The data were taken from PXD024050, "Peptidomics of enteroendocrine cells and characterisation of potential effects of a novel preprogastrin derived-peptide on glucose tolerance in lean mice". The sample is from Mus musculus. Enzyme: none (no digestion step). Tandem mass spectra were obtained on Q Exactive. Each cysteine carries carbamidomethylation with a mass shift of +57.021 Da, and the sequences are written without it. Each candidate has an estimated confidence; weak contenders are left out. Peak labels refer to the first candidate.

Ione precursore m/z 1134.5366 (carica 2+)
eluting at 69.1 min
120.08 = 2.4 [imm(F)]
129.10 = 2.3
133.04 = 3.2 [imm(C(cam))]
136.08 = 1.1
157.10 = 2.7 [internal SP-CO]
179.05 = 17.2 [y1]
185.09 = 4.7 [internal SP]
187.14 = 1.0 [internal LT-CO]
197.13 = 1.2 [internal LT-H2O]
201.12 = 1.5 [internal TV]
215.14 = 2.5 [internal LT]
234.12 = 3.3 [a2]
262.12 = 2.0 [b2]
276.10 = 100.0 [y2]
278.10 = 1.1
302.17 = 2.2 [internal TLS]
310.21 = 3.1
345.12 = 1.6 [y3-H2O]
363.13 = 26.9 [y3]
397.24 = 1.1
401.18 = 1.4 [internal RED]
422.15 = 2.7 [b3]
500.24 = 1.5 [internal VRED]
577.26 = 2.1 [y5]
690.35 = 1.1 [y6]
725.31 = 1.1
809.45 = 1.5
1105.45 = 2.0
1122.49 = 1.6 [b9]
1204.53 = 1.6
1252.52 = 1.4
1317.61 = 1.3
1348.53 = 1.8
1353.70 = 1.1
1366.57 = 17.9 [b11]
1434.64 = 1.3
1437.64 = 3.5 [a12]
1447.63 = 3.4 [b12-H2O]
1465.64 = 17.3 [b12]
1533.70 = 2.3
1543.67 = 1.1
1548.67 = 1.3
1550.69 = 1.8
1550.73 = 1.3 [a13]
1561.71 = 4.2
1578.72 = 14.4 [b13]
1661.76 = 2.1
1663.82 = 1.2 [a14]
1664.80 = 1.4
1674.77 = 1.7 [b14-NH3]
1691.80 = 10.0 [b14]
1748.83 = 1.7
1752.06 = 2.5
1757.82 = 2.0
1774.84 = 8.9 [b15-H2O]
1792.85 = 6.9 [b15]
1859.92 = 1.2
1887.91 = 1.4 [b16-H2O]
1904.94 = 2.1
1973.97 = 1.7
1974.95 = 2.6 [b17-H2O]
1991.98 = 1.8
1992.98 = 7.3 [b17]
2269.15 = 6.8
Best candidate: NFCSQETVREDVLLTLSPC
Reliability: 0.99
Precursor error: +1.1 ppm
Explained intensity: 83%
Bonds covered: 11 of 18
Protein's organism: Mus musculus
Measured neutral mass: 2267.059 Da
Residues the ladder does not order: N1-F2, S4-R9, E10-D11